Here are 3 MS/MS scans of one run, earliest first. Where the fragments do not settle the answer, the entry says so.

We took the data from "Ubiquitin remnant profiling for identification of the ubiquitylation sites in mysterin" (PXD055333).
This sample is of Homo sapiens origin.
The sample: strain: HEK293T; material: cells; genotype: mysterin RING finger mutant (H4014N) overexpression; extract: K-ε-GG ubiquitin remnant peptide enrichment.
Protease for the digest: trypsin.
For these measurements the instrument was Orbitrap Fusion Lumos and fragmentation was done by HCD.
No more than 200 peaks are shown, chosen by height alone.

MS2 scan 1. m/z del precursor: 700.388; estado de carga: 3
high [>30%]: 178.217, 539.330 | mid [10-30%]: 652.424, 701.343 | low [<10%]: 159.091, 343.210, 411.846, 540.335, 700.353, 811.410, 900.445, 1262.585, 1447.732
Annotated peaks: 343.210 is y3; 539.330 is y5; 540.335 is y5 iso1; 652.424 is y6; 1447.732 is b12
Match: SVQK(+114.04)LLDAVDTYIPVPAR
Estimated probability: 60%
Precursor neutral mass: 2098.142 Da

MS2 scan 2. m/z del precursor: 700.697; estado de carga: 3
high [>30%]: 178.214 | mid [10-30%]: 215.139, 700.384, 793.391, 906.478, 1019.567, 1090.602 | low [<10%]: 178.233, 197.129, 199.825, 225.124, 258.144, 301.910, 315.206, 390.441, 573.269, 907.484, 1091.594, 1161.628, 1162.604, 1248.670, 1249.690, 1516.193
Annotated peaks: 215.139 is a2; 225.124 is b2-H2O; 258.144 is int(GLS); 793.391 is y5; 906.478 is y6; 907.484 is y6 iso1; 1019.567 is y7; 1090.602 is y8; 1161.628 is y9; 1248.670 is y10
Match: ELEYFGLSAAILDK(+114.04)NFR
Estimated probability: 90%
Formula: C96H146N24O29
Theoretical neutral mass: 2099.0688 Da
Species: Homo sapiens
Precursor neutral mass: 2099.069 Da

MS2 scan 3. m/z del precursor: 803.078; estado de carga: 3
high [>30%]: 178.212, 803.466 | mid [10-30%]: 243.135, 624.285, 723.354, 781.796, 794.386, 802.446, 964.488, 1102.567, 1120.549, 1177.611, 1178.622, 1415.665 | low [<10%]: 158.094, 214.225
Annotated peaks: 243.135 is b2; 624.285 is y5; 723.354 is y6; 794.386 is y7; 964.488 is y9; 1177.611 is y12; 1178.622 is y12 iso1
Match: LEPGSVC(+57.02)AVFGLGGVGLAVIM(+15.99)GC(+57.02)K
Estimated probability: 90%
Formula: C105H175N27O31S3
Theoretical neutral mass: 2406.2109 Da
Species: Homo sapiens
Precursor neutral mass: 2406.212 Da